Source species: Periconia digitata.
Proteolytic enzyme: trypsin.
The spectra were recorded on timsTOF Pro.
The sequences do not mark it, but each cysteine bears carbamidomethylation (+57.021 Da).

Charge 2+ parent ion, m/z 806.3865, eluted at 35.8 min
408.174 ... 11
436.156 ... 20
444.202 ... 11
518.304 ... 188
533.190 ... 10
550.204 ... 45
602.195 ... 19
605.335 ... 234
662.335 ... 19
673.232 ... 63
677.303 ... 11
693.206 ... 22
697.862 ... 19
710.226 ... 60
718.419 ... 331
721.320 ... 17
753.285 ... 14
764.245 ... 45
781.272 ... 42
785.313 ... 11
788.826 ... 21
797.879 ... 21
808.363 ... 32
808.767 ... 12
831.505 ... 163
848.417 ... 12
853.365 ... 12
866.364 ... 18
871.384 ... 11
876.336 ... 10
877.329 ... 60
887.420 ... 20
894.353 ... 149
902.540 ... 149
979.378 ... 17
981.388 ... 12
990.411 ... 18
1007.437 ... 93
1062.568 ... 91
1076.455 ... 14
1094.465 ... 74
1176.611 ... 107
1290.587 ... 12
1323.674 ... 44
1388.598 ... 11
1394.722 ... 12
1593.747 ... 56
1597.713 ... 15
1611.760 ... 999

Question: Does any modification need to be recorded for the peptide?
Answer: Modifications to report: none.

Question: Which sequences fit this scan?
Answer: GCAFNCAILSPVFR
Confidence: 99%

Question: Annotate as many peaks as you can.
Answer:
| m/z | ion |
|---|---|
| 518.304 | y4 |
| 550.204 | b5 |
| 605.335 | y5 |
| 693.206 | b6-NH3 |
| 697.862 | y12++ |
| 710.226 | b6 |
| 718.419 | y6 |
| 764.245 | b7-NH3 |
| 781.272 | b7 |
| 797.879 | parent-NH3++ |
| 831.505 | y7 |
| 866.364 | a8 |
| 876.336 | b8-H2O |
| 877.329 | b8-NH3 |
| 894.353 | b8 |
| 902.540 | y8 |
| 990.411 | b9-NH3 |
| 1007.437 | b9 |
| 1062.568 | y9 |
| 1076.455 | b10-H2O |
| 1094.465 | b10 |
| 1176.611 | y10 |
| 1290.587 | b12 |
| 1323.674 | y11 |
| 1394.722 | y12 |
| 1611.760 | parent |

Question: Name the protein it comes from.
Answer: Heat shock protein Hsp88 (PDIGIT_LOCUS334, A0A9W4U1M1), residues 373 to 386.

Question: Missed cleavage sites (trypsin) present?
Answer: None present.